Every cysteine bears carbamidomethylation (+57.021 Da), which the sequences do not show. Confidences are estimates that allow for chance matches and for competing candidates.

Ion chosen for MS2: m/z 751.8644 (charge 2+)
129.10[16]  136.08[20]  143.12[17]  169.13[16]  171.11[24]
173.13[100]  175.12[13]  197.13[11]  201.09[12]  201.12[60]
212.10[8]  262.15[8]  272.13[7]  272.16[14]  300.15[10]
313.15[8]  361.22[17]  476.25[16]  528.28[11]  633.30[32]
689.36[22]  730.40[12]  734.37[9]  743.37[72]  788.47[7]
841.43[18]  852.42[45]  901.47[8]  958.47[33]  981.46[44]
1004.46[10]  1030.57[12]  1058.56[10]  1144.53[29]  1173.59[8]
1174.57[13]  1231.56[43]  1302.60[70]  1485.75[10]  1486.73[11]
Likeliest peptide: TVASYEYNVDVSR (99%)
Mods: none; Monoisotopic mass: 1501.7049 Da; Error: +6.2 ppm; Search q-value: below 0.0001; Neutral mass: 1501.714 Da
Peak identities: 175.12 -> y1 +R, 262.15 -> y2 +S, 361.22 -> y3 +V, 476.25 -> y4 +D, 689.36 -> y6 +NV, 852.42 -> y7 +Y, 981.46 -> y8 +E, 1144.53 -> y9 +Y, 1231.56 -> y10 +S, 1302.60 -> y11 +A, 201.12 -> b2 +TV, 272.16 -> b3 +A, 173.13 -> a2, 136.08 -> imm(Y)
Probably co-isolated: VAEASIPVPNTSKPEVPTCQK (3+, m/z 751.39): 171.11 -> b2, 300.15 -> b3, 633.30 -> y5, 958.47 -> y8, 1485.75 -> y13

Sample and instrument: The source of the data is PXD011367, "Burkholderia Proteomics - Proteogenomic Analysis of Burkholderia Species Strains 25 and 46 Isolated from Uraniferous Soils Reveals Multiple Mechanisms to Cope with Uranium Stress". Sampled organism(s): Burkholderia sp. H5.7(2011). Experimental condition: strain: SRS-46; genome: SAMN08567954; material: cells; treatment: untreated (no uranium); dose: 0 µM uranium; time: 1 day; medium: 4 M medium with 0.04% yeast extract. Protease: trypsin. The instrument in this experiment was Q Exactive.